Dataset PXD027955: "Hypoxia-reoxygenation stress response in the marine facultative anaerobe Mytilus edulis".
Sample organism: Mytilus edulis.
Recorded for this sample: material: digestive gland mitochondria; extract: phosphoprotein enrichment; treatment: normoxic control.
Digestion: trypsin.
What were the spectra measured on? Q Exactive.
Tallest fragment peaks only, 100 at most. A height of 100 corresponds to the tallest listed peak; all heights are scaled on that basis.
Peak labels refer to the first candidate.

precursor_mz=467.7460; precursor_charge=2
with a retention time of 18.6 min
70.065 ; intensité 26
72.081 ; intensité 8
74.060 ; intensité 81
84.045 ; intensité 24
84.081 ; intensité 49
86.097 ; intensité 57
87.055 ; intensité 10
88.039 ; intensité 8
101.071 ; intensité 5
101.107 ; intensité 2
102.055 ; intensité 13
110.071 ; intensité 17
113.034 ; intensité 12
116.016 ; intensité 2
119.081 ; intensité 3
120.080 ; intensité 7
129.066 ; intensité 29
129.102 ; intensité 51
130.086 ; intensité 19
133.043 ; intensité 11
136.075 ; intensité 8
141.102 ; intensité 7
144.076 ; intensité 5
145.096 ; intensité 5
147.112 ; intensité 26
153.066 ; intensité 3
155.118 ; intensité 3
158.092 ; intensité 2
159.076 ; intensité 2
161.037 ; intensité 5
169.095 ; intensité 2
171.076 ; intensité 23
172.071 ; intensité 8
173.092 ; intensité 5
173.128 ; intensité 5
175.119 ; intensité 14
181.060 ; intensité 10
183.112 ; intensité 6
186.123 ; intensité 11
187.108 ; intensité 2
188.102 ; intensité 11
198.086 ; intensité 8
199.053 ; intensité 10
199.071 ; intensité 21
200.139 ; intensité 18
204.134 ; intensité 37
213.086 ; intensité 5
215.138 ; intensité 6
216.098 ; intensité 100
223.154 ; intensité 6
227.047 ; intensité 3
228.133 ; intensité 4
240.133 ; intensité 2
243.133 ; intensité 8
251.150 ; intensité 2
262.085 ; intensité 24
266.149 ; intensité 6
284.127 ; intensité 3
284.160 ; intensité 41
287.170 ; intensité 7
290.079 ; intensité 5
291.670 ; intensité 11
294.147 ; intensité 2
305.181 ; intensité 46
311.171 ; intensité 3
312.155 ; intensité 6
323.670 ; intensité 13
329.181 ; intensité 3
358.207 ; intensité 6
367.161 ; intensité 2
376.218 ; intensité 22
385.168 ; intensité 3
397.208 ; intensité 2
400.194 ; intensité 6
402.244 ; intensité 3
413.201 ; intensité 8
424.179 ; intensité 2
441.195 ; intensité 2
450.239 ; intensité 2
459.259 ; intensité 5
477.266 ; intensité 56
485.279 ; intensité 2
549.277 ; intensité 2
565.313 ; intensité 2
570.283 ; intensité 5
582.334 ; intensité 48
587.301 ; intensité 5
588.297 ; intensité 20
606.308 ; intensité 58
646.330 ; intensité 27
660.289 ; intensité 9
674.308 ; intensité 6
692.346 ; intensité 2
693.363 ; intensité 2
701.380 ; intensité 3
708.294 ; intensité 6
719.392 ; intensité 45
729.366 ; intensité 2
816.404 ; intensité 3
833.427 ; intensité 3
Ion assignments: {"y1": 147.112, "y2": 204.134, "y3": 305.181, "y4": 376.218, "y5": 477.266, "y6": 606.308, "y7": 719.392, "y8": 833.427, "b2": 216.098, "b3": 329.181, "y1-H2O": 129.102, "y1-NH3": 130.086, "y2-H2O": 186.123, "y2-NH3": 187.108, "y3-H2O": 287.170, "y4-H2O": 358.207, "y5-H2O": 459.259, "y6-H2O": 588.297, "y7-H2O": 701.380, "y8-NH3": 816.404, "b2-H2O": 198.086, "b2-NH3": 199.071, "b3-H2O": 311.171, "b3-NH3": 312.155, "b4-NH3": 441.195, "a1": 74.060, "a2": 188.102, "TA-CO internal": 145.096, "TG internal": 159.076, "TA internal": 173.092, "NI-CO internal": 200.139, "IE-CO internal": 215.138, "NI internal": 228.133, "IE internal": 243.133, "Imm-E-H2O": 84.045, "Imm-K-NH3": 84.081, "Imm-L/I": 86.097, "Imm-N": 87.055, "Imm-K": 101.107, "Imm-E": 102.055}
Possible identities:
* TNIETATGK, almost certain, 99%
PTMs: none | Formula: C38H67N11O16 | Matched intensity: 63% | Protein match: PLIN2 (MEDL_52588, A0A8S3UGE5) | Location: 215-223 | Taxon: Mytilus edulis | Observed mass: 933.477 Da